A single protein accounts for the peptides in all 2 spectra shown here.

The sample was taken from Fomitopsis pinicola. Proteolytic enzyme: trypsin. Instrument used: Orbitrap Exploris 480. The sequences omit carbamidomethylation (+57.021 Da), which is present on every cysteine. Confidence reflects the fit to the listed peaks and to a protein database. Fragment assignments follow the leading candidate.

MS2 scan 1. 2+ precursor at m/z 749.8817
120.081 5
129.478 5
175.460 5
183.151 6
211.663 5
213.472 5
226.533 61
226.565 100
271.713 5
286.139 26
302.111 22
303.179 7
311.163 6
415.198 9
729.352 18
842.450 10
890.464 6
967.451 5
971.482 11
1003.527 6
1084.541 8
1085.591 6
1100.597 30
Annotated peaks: {"y2 +QR": 303.179, "y6": 729.352, "y7 +L": 842.450, "y8 +E": 971.482, "b2 +DW": 302.111, "b3 +L": 415.198}
Best match: DWLIELPVDDQR (confidence 99%)

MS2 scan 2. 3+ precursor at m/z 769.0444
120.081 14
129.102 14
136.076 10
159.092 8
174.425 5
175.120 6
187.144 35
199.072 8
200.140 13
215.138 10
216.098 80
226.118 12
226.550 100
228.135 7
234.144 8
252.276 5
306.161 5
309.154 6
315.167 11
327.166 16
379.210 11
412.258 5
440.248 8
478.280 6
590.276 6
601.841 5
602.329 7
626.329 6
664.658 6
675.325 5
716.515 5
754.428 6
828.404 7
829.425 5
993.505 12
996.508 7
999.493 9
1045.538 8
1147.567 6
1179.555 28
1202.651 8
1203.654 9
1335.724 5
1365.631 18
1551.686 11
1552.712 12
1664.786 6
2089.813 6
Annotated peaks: {"y1 +R": 175.120, "y3 +FG": 379.210, "y4 +V": 478.280, "y8": 993.505, "y10 +GE": 1179.555, "y10^2": 590.276, "y11 +W": 1365.631, "y12 +W": 1551.686, "y13 +L": 1664.786, "b2 +TN": 216.098, "b3 +V": 315.167, "b2-NH3": 199.072, "int(PQT-H2O)": 309.154, "int(PQT)": 327.166, "int(PQTL)": 440.248, "int(PQTLW)": 626.329, "immonium F": 120.081, "immonium Y": 136.076, "immonium W": 159.092}
Best match: TNVPQTLWWGETYNHVFGR (confidence 99%)

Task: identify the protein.
amidase (FOMPIDRAFT_1133016, S8DR45, Fomitopsis schrenkii).

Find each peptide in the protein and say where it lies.
DWLIELPVDDQR (26-37), TNVPQTLWWGETYNHVFGR (177-195).

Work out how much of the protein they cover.
5% coverage, from 31 of 567 residues.